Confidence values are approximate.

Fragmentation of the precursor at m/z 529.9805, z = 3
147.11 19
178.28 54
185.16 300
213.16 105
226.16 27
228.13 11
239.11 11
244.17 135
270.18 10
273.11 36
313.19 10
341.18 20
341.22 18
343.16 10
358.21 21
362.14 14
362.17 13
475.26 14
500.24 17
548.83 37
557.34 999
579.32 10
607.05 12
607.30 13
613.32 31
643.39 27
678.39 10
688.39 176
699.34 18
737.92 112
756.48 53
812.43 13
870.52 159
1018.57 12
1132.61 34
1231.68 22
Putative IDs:
1) IVFDPRYLLLNPK (0.99)
Modifications: none | Monoisotopic mass: 1586.9184 Da | Precursor mass error: +0.8 ppm | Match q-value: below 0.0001 | Observed mass: 1586.920 Da | Order not fixed by the main ion series: F3-D4, P5-L10
Peak annotations:
- 147.11: y1
- 185.16: a2
- 213.16: b2
- 226.16: y2-H2O
- 228.13: internal LN
- 244.17: y2
- 341.18: y3-NH3
- 341.22: internal LLN
- 358.21: y3
- 362.17: internal VFD
- 475.26: b4
- 548.83: y9-NH3 2+
- 557.34: y9 2+
- 643.39: internal PRYLL
- 688.39: y11 2+
- 737.92: y12 2+
- 756.48: internal PRYLLL

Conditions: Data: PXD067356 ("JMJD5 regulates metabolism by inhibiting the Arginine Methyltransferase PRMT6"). Species in the dataset: Homo sapiens and Mus musculus. Recorded for this sample: genotype: JMJD5 catalytically dead mutant. Peptides were generated by digestion with trypsin. The fragmentation method was HCD, and the measurements were made on Orbitrap Fusion Lumos.